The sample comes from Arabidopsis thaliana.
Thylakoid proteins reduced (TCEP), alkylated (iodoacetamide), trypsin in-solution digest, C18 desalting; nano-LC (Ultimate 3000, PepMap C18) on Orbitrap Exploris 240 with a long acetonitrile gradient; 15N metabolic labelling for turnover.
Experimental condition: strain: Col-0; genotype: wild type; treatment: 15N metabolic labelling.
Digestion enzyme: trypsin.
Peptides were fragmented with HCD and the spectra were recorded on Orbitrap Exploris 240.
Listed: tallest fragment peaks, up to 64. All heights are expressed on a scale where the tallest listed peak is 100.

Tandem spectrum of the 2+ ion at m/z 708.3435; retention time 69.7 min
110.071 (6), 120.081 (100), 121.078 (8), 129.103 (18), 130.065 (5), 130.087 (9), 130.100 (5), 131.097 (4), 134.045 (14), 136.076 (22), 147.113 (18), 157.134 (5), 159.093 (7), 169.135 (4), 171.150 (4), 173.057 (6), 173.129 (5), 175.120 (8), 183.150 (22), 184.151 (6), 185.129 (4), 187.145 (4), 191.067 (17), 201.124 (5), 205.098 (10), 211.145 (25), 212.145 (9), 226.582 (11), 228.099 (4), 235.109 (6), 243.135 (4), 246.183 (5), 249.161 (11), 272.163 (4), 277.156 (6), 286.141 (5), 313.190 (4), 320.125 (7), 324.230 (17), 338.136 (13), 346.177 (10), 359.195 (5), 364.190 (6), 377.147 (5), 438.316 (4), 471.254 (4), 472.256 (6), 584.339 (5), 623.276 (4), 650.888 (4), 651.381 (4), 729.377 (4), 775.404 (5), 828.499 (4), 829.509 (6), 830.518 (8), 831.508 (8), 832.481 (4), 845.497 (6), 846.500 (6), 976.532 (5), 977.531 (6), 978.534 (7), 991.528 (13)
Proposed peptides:
1. LYSIASSAIGDFGD (0.85)
2. something unlisted (0.15)
PTMs: none | Molecular formula: C63H94N14O23 | Calculated monoisotopic mass: 1414.6616 Da | Error: +7.6 ppm | Intensity explained: 41% | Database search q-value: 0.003 | Peptide ends: one end was not made by the enzyme
Explained peaks: imm F at 120.081, imm Y at 136.076, y2 at 191.067, y1 at 134.045, y3 at 338.136, a2 at 249.161, b3-H2O at 346.177, y3-H2O at 320.125, b2 at 277.156, b3 at 364.190, y2-H2O at 173.057, b8-H2O at 775.404, internal IGD at 286.141, internal SIAS at 359.195, internal GDFG at 377.147, y6 at 623.276, internal SIA at 272.163